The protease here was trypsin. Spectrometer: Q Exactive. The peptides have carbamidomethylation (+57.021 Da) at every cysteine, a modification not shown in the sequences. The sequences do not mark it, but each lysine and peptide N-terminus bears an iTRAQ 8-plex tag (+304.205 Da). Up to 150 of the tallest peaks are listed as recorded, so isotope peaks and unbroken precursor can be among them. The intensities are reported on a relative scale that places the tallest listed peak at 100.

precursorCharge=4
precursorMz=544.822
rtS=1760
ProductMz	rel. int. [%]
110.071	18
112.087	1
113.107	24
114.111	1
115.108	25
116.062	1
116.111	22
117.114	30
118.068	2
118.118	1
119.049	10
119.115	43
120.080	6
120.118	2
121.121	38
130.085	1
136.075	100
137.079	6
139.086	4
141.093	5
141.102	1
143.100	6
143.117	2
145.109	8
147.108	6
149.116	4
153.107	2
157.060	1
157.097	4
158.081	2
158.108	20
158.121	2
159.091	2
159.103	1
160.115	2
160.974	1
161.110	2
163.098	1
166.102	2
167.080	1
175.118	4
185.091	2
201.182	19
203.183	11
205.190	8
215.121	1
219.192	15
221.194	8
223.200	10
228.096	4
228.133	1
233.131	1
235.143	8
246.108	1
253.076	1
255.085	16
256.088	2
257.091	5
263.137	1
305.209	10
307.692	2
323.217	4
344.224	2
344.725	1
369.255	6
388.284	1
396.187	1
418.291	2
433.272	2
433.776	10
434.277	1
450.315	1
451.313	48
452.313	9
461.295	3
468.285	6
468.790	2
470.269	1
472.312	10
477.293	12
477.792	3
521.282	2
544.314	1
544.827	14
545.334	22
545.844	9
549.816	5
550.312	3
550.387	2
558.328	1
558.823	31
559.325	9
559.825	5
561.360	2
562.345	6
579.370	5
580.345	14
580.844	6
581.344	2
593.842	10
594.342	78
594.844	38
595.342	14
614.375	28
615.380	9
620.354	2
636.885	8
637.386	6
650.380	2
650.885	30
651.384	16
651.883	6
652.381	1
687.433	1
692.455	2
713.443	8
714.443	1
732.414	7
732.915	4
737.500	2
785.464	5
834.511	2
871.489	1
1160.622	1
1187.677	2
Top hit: KESYAIYVYK
Certainty: very high, 99%
Calculated monoisotopic mass: 2175.2708 Da
Matched intensity: 65%
Backbone bonds with an ion: 9 of 9
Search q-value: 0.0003
From protein: Histone H2B (A0A0D5MCQ9)
Protein's organism: Ctenopharyngodon idella
Measured neutral mass: 2175.259 Da
Order not shown by the fragments: none
Matched peaks:
* 113.107 = reporter
* 114.111 = reporter
* 115.108 = reporter
* 116.111 = reporter
* 117.114 = reporter
* 118.118 = reporter
* 119.115 = reporter
* 120.118 = reporter
* 121.121 = reporter
* 136.075 = Imm-Y
* 137.079 = Imm-Y iso1
* 235.143 = internal-YV-CO
* 263.137 = internal-YV
* 305.209 = cleaved tag
* 307.692 = y2++
* 369.255 = b1++
* 433.776 = b2++
* 434.277 = b2++ iso1
* 451.313 = y1
* 452.313 = y1 iso1
* 468.285 = b3-H2O++
* 468.790 = b3-H2O++ iso1
* 477.293 = b3++
* 477.792 = b3++ iso1
* 549.816 = b4-H2O++
* 558.823 = b4++
* 559.325 = b4++ iso1
* 559.825 = b4++ iso2
* 594.342 = b5++
* 594.844 = b5++ iso1
* 595.342 = b5++ iso2
* 614.375 = y2
* 615.380 = y2 iso1
* 650.885 = b6++
* 651.384 = b6++ iso1
* 651.883 = b6++ iso2
* 652.381 = b6++ iso3
* 713.443 = y3
* 714.443 = y3 iso1
* 732.414 = b7++
* 732.915 = b7++ iso1
* 737.500 = b1
* 1187.677 = b5